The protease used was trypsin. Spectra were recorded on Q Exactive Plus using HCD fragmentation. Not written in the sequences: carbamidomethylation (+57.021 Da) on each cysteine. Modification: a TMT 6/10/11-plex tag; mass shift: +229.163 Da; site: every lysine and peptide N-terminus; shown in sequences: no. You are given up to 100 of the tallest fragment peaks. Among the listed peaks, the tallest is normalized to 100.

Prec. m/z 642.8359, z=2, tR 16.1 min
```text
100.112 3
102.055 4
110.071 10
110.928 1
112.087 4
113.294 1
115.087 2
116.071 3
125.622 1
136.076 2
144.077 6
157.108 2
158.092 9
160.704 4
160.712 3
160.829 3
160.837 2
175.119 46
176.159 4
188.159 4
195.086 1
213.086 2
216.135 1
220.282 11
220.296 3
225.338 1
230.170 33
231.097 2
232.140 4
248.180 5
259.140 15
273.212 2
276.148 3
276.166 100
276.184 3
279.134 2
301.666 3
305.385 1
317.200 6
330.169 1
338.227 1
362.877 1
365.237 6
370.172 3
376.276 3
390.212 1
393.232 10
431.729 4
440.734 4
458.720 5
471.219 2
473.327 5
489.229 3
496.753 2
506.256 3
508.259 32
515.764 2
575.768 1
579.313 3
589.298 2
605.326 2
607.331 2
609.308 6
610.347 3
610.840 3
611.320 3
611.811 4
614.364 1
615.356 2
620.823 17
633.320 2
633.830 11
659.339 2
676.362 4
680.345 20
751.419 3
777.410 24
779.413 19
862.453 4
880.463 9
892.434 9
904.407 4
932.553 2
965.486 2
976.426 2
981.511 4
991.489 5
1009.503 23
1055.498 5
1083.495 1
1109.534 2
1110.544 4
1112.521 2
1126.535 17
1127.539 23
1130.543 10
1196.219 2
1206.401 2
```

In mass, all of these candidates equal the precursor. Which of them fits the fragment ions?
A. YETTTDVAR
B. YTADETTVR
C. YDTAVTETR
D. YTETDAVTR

Option C.

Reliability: 0.99
Interpreted peaks:
175.12: y1
276.17: y2
506.26: y4
605.33: y5
676.36: y6
777.41: y7
892.43: y8
393.23: b1
508.26: b2
609.31: b3
680.35: b4
779.41: b5
880.46: b6
1009.50: b7
1110.54: b8
157.11: y1-H2O
158.09: y1-NH3
259.14: y2-NH3
489.23: y4-NH3
659.34: y6-NH3
330.17: y6-NH3++
862.45: b6-H2O
991.49: b7-H2O
365.24: a1
751.42: a5
981.51: a7
633.83: p-H2O++
213.09: internal TE-H2O
231.10: internal TE
102.06: imm E
112.09: imm R-NH3
136.08: imm Y
230.17: whole tag